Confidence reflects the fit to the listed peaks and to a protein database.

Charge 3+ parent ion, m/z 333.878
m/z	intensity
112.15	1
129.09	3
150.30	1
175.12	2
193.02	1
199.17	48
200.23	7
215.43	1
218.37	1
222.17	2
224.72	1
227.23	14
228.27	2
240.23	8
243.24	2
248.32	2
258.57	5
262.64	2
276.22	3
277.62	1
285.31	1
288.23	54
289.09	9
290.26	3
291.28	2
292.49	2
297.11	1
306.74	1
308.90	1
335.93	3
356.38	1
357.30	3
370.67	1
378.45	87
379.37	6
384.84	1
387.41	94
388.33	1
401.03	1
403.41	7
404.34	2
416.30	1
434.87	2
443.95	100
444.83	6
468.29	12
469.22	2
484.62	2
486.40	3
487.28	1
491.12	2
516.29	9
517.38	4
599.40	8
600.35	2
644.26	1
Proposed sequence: LLEKLDIR, probability 99%
Modified residues: none | Chemical formula: C45H82N12O13 | Intensity explained: 76% | Cleavages seen: 6 of 7 | Measured neutral mass: 998.612 Da
Peak labels: y1 = 175.12, a2 = 199.17, b2 = 227.23, y2 = 288.23, y6-H2O^2 = 378.45, y6^2 = 387.41, y3 = 403.41, y3 isotope = 404.34, y7^2 = 443.95, y4 = 516.29

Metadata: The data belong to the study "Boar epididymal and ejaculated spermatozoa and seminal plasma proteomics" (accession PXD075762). The sample derives from Sus scrofa domesticus. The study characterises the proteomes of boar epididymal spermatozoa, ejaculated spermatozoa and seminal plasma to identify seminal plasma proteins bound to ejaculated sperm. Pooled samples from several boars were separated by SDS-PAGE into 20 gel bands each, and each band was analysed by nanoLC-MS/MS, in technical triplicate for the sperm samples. SDS protein extraction, SDS-PAGE (4-20%) cut into 20 bands, in-gel digestion, C18 zip-tip cleanup; nanoLC (PepMap C18 50 cm, 90 min gradient) on LTQ Orbitrap Velos, positive DDA top-20 CID. Recorded for this sample: strain: Pietrain; material: epididymal spermatozoa; health: mature fertile; fraction: gel band 19; extract: SDS extraction, SDS-PAGE in-gel tryptic digest. The proteins were cleaved with trypsin. MS/MS on LTQ Orbitrap Velos, fragmentation by CID. The fragment scans are low resolution (about ±0.5 m/z).